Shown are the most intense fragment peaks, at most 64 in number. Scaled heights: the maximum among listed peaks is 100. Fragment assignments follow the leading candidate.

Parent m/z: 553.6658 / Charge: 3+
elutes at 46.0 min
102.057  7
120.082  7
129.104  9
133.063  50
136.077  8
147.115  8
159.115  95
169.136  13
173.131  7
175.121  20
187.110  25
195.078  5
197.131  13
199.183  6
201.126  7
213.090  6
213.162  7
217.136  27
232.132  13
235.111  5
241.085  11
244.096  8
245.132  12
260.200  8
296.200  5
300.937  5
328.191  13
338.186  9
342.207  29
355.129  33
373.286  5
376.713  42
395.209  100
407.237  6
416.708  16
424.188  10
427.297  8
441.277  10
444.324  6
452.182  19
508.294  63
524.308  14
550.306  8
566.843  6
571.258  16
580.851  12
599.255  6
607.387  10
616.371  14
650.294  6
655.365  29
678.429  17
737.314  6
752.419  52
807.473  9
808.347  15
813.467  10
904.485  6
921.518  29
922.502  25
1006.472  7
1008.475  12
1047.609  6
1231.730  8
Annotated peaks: 133.063 [y(1)], 232.132 [y(2)], 1047.609 [b(10)], 524.308 [b(10)^2+], 580.851 [b(11)^2+], 1231.730 [b(12)], 616.371 [b(12)^2+]
Sequence: LKDHQVAVVGIAPVVN, 80%

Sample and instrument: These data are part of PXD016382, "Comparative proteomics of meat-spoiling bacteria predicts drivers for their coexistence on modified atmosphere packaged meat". Experimental condition: material: bacterial cells; medium: meat simulation medium; time: exponential growth phase. Peptides were produced with trypsin as the protease. Spectra were acquired by HCD fragmentation; the instrument was Q Exactive HF-X.